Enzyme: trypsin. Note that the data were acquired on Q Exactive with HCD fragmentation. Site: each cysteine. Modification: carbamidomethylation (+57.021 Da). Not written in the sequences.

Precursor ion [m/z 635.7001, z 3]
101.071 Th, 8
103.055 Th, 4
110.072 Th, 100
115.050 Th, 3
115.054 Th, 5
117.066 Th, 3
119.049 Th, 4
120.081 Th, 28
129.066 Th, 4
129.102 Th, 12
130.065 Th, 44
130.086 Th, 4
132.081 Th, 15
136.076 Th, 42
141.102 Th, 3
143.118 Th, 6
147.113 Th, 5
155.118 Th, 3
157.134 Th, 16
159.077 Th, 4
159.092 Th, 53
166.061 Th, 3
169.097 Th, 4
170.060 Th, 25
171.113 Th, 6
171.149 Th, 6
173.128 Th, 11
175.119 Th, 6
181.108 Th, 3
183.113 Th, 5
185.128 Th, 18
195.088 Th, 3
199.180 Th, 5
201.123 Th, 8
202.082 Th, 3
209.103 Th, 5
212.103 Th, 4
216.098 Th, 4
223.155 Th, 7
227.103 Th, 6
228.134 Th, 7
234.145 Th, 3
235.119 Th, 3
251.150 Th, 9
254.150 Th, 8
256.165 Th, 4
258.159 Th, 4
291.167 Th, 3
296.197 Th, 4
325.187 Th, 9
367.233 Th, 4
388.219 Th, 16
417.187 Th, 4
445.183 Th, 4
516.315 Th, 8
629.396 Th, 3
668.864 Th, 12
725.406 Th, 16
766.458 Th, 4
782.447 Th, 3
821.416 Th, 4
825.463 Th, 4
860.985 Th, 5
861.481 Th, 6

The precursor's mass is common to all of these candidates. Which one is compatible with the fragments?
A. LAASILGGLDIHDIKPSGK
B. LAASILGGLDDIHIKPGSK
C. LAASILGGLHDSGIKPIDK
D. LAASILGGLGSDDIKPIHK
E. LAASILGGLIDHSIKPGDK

B
Per candidate, the matched b and y ions number 11 for A, 13 for B, 7 for C, 7 for D and 7 for E.

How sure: confident
Annotation:
110.07 → imm(H)
185.13 → b2
157.13 → a2
725.41 → y14^2+
388.22 → y4
668.86 → y13^2+
129.10 → y1-H2O
325.19 → b4-H2O
516.32 → y5
228.13 → internal LGG
861.48 → y17^2+ isotope
147.11 → y1
860.99 → y17^2+
766.46 → y7
256.17 → b3
825.46 → y16^2+
130.09 → y1-NH3
234.15 → y2
291.17 → y3
629.40 → y6